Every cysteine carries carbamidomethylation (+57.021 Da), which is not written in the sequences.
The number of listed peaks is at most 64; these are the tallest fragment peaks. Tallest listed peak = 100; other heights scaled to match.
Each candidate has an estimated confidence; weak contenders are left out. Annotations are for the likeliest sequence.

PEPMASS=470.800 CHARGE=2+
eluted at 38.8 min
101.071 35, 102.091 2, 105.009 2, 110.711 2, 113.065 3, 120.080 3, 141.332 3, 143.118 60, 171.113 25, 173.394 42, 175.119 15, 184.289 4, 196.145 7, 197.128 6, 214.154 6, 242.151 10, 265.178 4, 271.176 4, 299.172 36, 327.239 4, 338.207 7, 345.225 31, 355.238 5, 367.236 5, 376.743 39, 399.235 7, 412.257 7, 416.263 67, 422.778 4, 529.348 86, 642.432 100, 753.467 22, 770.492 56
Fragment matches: 175.119 y1 +R, 345.225 y3 +GL, 416.263 y4 +A, 529.348 y5 +L, 265.178 y5²⁺, 642.432 y6 +L, 770.492 y7 +Q, 171.113 b2 +GL, 299.172 b3 +Q, 412.257 b4 +L, 399.235 y4-NH3, 753.467 y7-NH3, 143.118 a2, 271.176 a3, 214.154 internal-LQ-CO, 242.151 internal-LQ, 355.238 internal-LQL, 101.071 Imm-Q
Assignment: GLQLLAGLR
ID confidence: 99%
Close rivals: -
PTMs: none
Elemental formula: C42H77N13O11
Cleavages seen: 6 of 8
Protein: Transcriptional regulator YqjI (yqjI, A0A0D8FT50)
Residues: 168-176
Protein's organism: Ferrimicrobium acidiphilum
Measured neutral mass: 939.585 Da
Order taken from the database: G1-L2, G7-L8

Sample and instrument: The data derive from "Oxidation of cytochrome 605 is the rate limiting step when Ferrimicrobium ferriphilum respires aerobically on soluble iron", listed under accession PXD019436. organism=Ferrimicrobium acidiphilum DSM 19497. The sample: run type: fraction series; strain: DSM 19497; material: cells; fraction: basic reverse phase fraction 03. Proteolysis was carried out with trypsin. Instrument: Orbitrap Fusion (fragmentation by HCD).